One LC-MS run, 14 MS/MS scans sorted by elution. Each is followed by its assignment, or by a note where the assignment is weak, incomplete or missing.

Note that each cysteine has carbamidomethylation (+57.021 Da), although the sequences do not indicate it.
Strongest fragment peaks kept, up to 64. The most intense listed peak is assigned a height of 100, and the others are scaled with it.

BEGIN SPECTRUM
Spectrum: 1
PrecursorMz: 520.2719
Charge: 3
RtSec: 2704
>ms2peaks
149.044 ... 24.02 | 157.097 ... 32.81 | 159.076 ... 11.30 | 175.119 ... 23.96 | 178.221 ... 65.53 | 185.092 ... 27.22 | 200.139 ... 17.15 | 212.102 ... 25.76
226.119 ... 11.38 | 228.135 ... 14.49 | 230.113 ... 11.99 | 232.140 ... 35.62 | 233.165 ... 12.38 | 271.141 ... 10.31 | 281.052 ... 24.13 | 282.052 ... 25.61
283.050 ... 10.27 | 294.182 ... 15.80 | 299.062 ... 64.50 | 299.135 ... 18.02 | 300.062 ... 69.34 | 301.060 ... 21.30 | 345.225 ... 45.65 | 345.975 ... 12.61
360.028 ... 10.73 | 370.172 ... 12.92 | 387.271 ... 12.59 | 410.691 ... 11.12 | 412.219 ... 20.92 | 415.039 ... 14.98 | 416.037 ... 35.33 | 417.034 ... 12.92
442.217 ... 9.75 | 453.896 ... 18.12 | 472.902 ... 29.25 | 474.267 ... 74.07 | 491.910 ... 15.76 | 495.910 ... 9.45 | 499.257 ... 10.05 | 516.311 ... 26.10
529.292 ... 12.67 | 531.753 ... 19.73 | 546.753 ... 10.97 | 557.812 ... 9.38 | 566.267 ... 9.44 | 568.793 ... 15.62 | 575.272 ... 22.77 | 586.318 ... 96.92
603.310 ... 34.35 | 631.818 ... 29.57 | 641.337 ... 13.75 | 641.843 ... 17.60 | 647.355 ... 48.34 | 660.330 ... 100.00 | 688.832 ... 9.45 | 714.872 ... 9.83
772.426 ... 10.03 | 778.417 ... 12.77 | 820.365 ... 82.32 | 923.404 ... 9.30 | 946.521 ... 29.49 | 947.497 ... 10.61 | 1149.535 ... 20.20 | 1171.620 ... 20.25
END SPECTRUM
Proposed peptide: TGTQPQGK[+114.0429]MEVLR 99%
Molecular formula: C64H111N21O22S
Peak assignments:
b2 159.076
y1 175.119
b4-H2O 370.172
y3 387.271
y4 516.311
y9++ 586.318
y10-H2O++ 641.337
y10-H2O++ 13C 641.843
y5 647.355
y7 946.521
y9 1171.620

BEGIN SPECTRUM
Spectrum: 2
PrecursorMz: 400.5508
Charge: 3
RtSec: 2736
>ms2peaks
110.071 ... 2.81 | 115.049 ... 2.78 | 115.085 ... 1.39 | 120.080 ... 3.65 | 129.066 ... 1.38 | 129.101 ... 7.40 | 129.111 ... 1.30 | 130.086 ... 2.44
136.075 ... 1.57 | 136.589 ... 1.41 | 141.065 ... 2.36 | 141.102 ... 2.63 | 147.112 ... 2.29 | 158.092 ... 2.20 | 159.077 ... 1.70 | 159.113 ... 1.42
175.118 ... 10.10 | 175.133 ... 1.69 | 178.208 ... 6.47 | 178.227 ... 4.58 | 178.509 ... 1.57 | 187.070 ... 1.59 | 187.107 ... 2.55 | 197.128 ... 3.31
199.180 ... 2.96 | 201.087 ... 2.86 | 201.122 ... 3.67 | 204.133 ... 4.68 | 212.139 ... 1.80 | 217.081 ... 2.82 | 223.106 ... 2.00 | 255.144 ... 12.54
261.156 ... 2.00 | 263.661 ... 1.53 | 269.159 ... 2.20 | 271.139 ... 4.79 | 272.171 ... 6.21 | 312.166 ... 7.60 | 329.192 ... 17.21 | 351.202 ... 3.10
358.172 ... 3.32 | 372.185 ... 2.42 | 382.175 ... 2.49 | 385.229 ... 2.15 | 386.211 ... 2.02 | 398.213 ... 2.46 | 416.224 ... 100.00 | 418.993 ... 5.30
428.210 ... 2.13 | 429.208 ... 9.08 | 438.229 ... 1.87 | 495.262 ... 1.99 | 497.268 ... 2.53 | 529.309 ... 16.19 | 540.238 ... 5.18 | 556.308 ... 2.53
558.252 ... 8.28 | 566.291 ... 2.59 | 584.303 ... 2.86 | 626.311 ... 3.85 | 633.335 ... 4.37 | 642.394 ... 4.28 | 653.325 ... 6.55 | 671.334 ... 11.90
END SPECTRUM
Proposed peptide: DK[+114.0429]AELISGPR 99%
Molecular formula: C50H86N16O18
Peak assignments:
y2++ 136.589
y1-NH3 158.092
y1 175.118
internal AE 201.087
internal IS 201.122
y2-NH3 255.144
y2 272.171
y3-NH3 312.166
y3 329.192
b2 358.172
y4-H2O 398.213
y4 416.224
b3 429.208
y5 529.309
b4-H2O 540.238
internal K[+114.0429]AEL 556.308
b4 558.252
y6 642.394
b5-H2O 653.325
b5 671.334

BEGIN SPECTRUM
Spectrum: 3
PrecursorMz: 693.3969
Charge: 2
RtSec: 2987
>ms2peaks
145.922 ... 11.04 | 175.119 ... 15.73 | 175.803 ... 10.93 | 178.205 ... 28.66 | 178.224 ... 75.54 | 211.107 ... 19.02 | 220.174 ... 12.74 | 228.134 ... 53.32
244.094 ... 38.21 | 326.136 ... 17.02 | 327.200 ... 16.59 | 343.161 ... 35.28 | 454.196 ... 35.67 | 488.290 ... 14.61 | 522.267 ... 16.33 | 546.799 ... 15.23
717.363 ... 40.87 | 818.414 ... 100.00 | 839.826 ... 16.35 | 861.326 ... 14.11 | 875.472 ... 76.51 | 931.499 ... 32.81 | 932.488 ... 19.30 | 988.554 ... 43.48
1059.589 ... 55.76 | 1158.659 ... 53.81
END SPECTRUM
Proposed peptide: VQVALGNISSK[+114.0429]R 90%
Molecular formula: C58H104N20O19
Peak assignments:
y1 175.119
b2-NH3 211.107
b2 228.134
b3 327.200
y7 875.472
y8 988.554
y9 1059.589
y10 1158.659

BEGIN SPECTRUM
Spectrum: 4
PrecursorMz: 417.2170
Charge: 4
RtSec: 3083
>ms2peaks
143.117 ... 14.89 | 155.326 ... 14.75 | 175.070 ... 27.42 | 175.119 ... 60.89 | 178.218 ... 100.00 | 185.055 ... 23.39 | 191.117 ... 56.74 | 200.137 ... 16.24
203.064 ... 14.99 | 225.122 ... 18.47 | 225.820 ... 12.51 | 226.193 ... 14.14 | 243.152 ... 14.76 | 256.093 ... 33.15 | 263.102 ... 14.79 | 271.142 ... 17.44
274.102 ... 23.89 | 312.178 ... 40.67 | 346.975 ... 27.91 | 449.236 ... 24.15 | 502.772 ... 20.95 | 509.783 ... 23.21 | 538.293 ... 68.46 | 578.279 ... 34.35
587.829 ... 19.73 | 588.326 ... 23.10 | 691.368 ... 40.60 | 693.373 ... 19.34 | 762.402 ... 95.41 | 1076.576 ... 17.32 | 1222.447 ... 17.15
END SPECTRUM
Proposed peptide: AFDSAVAK[+114.0429]ALEHHR 99%
Molecular formula: C72H112N24O22
Peak assignments:
y1 175.119
a2 191.117
y3++ 225.122
internal DSA-H2O 256.093
internal FD 263.102
internal DSA 274.102
y2 312.178
y3 449.236
y7++ 502.772
y8++ 538.293
y4 578.279
y9++ 587.829
y9++ 13C 588.326
y5 691.368
y6 762.402

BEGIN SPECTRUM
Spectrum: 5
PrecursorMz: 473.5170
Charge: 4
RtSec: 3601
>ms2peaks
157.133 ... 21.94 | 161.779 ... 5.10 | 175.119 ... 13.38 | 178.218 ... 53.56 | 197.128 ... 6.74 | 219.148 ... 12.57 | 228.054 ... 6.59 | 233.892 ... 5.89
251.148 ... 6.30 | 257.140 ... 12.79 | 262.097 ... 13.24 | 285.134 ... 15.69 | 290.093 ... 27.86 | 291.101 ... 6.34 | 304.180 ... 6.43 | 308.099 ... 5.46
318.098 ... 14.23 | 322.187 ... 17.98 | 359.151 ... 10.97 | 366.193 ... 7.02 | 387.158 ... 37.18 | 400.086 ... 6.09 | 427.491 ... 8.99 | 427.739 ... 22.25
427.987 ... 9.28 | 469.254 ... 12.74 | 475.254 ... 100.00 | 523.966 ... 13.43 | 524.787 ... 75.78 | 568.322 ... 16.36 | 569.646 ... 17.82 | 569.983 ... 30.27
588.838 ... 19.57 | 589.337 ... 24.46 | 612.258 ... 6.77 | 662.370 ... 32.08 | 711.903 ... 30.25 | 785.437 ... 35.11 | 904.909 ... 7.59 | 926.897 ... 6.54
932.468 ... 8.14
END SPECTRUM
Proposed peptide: ALHFVFKVGNRFQTAR 98%
Molecular formula: C88H135N27O20
Peak assignments:
a2 157.133
y1 175.119
internal LH 251.148
internal HF-CO 257.140
internal HF 285.134
b3-H2O 304.180
b3 322.187
b4 469.254
y13+++ 523.966
y9++ 524.787
b5 568.322
y14+++ 569.646
y14+++ 13C 569.983
y10++ 588.838
y10++ 13C 589.337
y11++ 662.370
y12++ 711.903
y13++ 785.437
y8-NH3 932.468

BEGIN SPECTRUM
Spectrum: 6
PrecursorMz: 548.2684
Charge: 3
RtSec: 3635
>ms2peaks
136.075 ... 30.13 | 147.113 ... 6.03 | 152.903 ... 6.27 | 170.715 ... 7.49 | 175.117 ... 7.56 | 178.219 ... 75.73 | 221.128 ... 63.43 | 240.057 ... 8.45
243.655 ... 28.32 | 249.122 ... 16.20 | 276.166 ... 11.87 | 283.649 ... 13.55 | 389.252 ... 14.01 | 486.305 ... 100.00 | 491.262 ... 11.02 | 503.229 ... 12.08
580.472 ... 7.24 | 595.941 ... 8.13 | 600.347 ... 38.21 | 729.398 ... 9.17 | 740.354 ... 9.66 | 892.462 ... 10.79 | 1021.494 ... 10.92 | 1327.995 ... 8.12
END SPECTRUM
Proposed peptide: TFK[+114.0429]MEYENPITR 99%
Molecular formula: C72H111N19O23S
Peak assignments:
Imm-Y 136.075
y1 175.117
a2 221.128
y4++ 243.655
b2 249.122
y2 276.166
y3 389.252
y4 486.305
b3 491.262
internal K[+114.0429]ME 503.229
y5 600.347
y6 729.398
y7 892.462
y8 1021.494

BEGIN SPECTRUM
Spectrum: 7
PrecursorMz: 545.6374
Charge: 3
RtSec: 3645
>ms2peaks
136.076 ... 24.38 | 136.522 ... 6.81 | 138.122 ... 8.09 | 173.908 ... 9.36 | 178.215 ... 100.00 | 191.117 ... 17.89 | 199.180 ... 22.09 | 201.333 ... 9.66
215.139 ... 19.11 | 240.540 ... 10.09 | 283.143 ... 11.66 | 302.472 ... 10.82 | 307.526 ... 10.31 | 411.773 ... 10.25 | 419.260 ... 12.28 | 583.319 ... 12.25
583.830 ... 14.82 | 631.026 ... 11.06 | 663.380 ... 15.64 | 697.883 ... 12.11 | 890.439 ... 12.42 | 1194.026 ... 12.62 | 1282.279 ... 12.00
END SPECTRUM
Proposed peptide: ELLNK[+114.0429]LM[+15.9949]LMSGKK 85%
Molecular formula: C70H127N19O21S2
Peak assignments:
a2 215.139
y4 419.260
y9++ 583.319
y6 663.380

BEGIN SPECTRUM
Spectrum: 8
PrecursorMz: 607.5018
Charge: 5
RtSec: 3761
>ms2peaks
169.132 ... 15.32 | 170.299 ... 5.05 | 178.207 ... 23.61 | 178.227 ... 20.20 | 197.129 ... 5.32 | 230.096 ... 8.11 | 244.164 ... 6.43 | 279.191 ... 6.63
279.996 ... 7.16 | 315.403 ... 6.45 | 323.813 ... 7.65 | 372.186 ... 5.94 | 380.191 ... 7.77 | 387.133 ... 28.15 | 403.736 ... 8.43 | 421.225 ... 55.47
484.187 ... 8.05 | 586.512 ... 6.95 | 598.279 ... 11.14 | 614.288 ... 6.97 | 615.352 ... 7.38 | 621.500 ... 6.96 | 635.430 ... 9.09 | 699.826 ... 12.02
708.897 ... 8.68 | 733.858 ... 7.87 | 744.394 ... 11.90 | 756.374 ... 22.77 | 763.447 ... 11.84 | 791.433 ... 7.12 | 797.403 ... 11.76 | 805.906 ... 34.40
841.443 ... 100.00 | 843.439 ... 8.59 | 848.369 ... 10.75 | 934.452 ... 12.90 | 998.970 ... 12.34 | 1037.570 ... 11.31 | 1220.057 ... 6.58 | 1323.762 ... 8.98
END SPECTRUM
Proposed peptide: AKDTSSEEVNLSHIVPCEPVPEEK[+114.0429]PK 75%; else AKDTSSEEVNLSHIVPCEPVPEEKPK[+114.0429] 15%
The peaks do not settle the modification site.
Peak assignments under the best match:
internal VP-CO 169.132
internal VP 197.129
y2 244.164
internal EK[+114.0429] 372.186
internal PCE 387.133
y6++ 421.225
internal PCEP 484.187
y4 615.352
b13++ 699.826
y5 744.394
b14++ 756.374
b15-NH3++ 797.403
b15++ 805.906
y6 841.443
b8 848.369
b17++ 934.452
b18++ 998.970
y8 1037.570

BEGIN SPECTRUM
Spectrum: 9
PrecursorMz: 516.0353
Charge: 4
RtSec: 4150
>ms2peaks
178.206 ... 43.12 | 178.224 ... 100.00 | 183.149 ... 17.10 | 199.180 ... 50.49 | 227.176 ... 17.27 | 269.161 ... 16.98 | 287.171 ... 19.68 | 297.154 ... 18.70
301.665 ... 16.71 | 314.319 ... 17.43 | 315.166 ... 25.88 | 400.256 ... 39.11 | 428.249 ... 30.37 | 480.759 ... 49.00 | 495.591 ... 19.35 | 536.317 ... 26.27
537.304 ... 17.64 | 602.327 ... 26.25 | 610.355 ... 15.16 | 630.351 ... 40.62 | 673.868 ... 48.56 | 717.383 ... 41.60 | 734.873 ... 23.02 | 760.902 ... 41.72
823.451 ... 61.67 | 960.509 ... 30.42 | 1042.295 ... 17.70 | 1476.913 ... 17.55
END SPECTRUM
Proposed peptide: ILGSGISSSSVLHGMVFK[+114.0429]K 95%
Molecular formula: C91H153N25O27S
Peak assignments:
a2 199.180
b2 227.176
internal LGSG 315.166
a5 400.256
b5 428.249
y7++ 480.759
y3 536.317
y8++ 537.304
b7-H2O 610.355
y10++ 630.351
y11++ 673.868
y12++ 717.383
y13++ 760.902
y6 823.451
y7 960.509

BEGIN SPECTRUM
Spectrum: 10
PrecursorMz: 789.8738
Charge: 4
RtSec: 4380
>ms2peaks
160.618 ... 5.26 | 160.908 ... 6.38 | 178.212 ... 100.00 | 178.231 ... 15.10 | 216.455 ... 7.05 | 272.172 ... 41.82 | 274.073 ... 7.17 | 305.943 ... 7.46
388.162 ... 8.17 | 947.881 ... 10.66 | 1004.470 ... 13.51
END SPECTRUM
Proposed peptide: WMNVGHEDDELKPYVEPLPDYK[+114.0429]DPR 60%
Peak assignments:
y2 272.172
y7 1004.470

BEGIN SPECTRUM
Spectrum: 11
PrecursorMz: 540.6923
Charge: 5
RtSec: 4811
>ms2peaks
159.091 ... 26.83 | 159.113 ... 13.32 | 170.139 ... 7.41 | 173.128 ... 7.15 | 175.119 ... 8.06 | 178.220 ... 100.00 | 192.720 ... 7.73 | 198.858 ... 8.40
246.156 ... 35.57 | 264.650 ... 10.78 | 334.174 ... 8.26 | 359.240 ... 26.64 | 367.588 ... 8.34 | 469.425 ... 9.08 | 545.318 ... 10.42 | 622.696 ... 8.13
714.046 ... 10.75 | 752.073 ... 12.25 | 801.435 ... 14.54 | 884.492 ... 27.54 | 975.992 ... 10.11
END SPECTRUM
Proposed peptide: LSVFLK[+114.0429]KQEESQFHPLEWLAR 45%; else LSVFLKK[+114.0429]QEESQFHPLEWLAR 45%
The peaks do not settle the modification site.
Peak assignments under the best match:
Imm-W 159.091
a2 173.128
y1 175.119
y2 246.156
y4-NH3++ 264.650
internal SVF 334.174
y3 359.240
y4 545.318
y7 884.492

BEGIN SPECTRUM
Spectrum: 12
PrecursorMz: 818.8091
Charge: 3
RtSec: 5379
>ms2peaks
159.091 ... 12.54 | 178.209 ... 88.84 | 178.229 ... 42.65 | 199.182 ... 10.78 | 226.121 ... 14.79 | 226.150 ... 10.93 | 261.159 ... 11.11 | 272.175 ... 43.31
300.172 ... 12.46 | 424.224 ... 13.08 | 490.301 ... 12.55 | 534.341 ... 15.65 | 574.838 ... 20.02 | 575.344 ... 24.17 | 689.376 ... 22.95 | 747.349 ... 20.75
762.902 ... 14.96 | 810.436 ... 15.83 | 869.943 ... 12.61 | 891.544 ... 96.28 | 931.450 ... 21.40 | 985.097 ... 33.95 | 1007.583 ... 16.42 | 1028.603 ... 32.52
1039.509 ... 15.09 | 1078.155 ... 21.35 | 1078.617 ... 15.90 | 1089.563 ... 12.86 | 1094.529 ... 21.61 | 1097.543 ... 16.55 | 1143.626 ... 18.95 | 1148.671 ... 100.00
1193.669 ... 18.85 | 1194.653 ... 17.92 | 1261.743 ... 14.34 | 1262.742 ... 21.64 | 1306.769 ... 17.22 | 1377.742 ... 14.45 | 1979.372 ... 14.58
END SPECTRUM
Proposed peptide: WLGEPIK[+114.0429]AAILPTSIFLTNKK 90%
Molecular formula: C116H188N28O30
Peak assignments:
Imm-W 159.091
a2 272.175
b2 300.172
y4 490.301
y10++ 574.838
y10++ 13C 575.344
y17++ 985.097
y10 1148.671
b10 1193.669
y11 1261.743
y11 13C 1262.742

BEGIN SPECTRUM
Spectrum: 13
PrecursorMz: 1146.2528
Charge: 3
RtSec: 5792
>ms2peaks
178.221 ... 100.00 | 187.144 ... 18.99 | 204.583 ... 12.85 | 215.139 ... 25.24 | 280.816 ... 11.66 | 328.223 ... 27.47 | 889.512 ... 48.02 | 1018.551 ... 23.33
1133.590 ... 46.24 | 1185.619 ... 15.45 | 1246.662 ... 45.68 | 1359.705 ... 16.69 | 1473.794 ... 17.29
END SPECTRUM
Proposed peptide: TLLVNCQNK[+114.0429]SLSQSFENLLDEPAYGLIQK 90%
Molecular formula: C150H242N40O50S
Peak assignments:
a2 187.144
b2 215.139
b3 328.223
y8 889.512
y9 1018.551
y10 1133.590
b9 1185.619
y11 1246.662
y23-H2O++ 1359.705
y13 1473.794

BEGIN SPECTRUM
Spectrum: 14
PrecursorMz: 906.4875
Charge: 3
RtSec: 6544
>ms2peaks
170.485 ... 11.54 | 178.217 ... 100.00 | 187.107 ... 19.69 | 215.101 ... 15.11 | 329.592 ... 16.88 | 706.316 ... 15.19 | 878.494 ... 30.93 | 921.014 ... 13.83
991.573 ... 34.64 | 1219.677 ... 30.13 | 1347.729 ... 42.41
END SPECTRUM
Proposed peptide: DVIEQLQTTQTIQDILSNFK[+114.0429]LR 60%
Peak assignments:
a2 187.107
b2 215.101
y6 878.494
y7 991.573
y9 1219.677
y10 1347.729

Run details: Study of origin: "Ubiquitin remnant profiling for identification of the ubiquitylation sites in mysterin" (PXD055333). Sample source (organism): Homo sapiens. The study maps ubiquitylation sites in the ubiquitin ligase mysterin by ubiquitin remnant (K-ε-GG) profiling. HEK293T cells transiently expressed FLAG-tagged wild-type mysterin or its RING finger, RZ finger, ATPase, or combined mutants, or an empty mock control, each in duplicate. HEK293T lysates trypsin-digested; K-ε-GG ubiquitin remnant peptides enriched (PTMScan kit); EASY-nLC 1200 C18 120-min gradient; Orbitrap Fusion Lumos DDA, HCD 30%. Recorded for this sample: strain: HEK293T; material: cells; genotype: mysterin RING finger and RZ finger mutant (H4014N/H4509A) overexpression; extract: K-ε-GG ubiquitin remnant peptide enrichment. Digestion enzyme: trypsin. Mass spectrometer: Orbitrap Fusion Lumos. Fragmentation method: HCD.